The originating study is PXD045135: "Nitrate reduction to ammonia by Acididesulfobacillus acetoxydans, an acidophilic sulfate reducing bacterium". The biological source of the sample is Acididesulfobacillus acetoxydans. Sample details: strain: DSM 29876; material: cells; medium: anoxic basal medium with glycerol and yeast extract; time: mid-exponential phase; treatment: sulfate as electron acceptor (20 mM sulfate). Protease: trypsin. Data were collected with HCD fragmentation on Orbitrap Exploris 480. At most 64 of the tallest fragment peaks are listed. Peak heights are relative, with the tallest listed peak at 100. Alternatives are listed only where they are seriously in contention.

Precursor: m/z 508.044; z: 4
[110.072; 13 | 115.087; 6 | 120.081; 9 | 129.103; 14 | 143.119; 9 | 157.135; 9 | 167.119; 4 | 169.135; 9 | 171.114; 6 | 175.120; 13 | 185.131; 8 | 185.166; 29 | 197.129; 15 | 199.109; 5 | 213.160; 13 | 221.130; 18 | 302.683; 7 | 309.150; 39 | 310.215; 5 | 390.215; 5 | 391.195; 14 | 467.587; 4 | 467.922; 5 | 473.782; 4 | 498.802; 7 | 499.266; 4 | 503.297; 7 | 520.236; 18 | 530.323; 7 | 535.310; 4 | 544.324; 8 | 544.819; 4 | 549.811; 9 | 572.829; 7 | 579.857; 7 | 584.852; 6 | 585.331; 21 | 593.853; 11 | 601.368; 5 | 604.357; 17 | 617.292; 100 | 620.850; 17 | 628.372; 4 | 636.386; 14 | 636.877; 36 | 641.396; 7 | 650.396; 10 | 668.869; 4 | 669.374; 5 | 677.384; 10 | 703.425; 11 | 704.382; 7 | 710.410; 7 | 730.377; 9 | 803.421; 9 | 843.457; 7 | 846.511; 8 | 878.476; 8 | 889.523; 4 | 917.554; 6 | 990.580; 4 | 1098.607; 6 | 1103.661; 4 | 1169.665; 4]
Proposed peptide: LVSPHGGKLTPVLLPESER
Confidence: almost certain, 99%
Other candidates: none found
Formula: C91H153N25O27
Matched intensity: 50%
Cleavages seen: 10 of 18
Species: Acididesulfobacillus acetoxydans
Measured neutral mass: 2028.147 Da
Ions assigned:
* 110.072 = immonium H
* 169.135 = int(PV-CO)
* 171.114 = int(TP-CO)
* 175.120 = y1
* 185.166 = a2
* 197.129 = int(PV)
* 199.109 = int(TP)
* 213.160 = b2
* 309.150 = y5(2+)
* 310.215 = int(PVL)
* 391.195 = y3
* 520.236 = y4
* 535.310 = b11-H2O(2+)
* 544.324 = b11(2+)
* 584.852 = b12-H2O(2+)
* 593.853 = b12(2+)
* 617.292 = y5
* 641.396 = b13-H2O(2+)
* 650.396 = b13(2+)
* 730.377 = y6
* 843.457 = y7
* 889.523 = b9
* 990.580 = b10
* 1169.665 = b12-NH3